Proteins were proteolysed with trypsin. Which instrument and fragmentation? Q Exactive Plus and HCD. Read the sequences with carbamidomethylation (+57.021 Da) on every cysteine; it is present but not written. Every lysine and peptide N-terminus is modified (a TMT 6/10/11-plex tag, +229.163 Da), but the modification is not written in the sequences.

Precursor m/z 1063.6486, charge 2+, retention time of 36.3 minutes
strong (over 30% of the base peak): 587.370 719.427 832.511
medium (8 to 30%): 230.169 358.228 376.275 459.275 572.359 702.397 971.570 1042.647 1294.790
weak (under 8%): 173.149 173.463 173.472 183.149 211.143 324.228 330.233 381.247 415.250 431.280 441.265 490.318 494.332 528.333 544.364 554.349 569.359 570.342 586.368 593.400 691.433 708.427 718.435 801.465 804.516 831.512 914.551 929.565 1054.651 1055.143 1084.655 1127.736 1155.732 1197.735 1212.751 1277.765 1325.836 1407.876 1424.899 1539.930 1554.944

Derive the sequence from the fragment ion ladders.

Taking the precursor at m/z 1063.6486 with its charge of 2+, we get a neutral mass of 2125.283 Da.

The y ions, taken from the C-terminus, build up from water plus a proton (19.018):
y1 376.275: +357.257 = K(+229.16)
y2 490.318: +114.043 = N
y3 587.370: +97.052 = P
y4 702.397: +115.027 = D
y5 801.465: +99.068 = V
y6 914.551: +113.086 = L/I
y7 971.570: +57.019 = G
y8 1084.655: +113.085 = L/I
y9 1197.735: +113.080 = L/I
y10 1294.790: +97.055 = P
y11 1407.876: +113.086 = L/I
y12 1554.944: +147.068 = F
How far from the last y ion to MH+? 571.35 = tentatively R + W, after taking off the terminal +229.16, order unknown

b fragments, read from the N-terminus, starting with one proton (1.007):
b1 358.228: +357.221 = Q with the terminal +229.16
b2 459.275: +101.047 = T
b3 572.359: +113.084 = L/I
b4 719.427: +147.068 = F
b5 832.511: +113.084 = L/I
b6 929.565: +97.054 = P
b7 1042.647: +113.082 = L/I
b8 1155.732: +113.085 = L/I
b9 1212.751: +57.019 = G
b10 1325.836: +113.085 = L/I
b11 1424.899: +99.063 = V
b12 1539.930: +115.031 = D
Going from the last b ion to the whole peptide (MH+ minus water): 568.35 = an open gap

This spectrum was matched to QTIFLPLIGLVDPNK, which has a computed mass of 2125.292 Da. Caveat: nothing in these steps tells L from I.

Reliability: secure
Fragment assignments:
183.149	int LP-CO
211.143	int LP
230.169	tag ion
324.228	int LPL
330.233	a1
358.228	b1
376.275	y1
381.247	int PLIG
431.280	a2
441.265	b2-H2O
459.275	b2
490.318	y2
494.332	int PLIGL
544.364	a3
554.349	b3-H2O
569.359	y3-H2O
570.342	y3-NH3
572.359	b3
587.370	y3
593.400	int PLIGLV
691.433	a4
702.397	y4
719.427	b4
801.465	y5
804.516	a5
832.511	b5
914.551	y6
929.565	b6
971.570	y7
1042.647	b7
1054.651	p-H2O²⁺
1055.143	p-NH3²⁺
1084.655	y8
1127.736	a8
1155.732	b8
1197.735	y9
1212.751	b9
1277.765	y10-NH3
1294.790	y10
1325.836	b10
1407.876	y11
1424.899	b11
1539.930	b12
1554.944	y12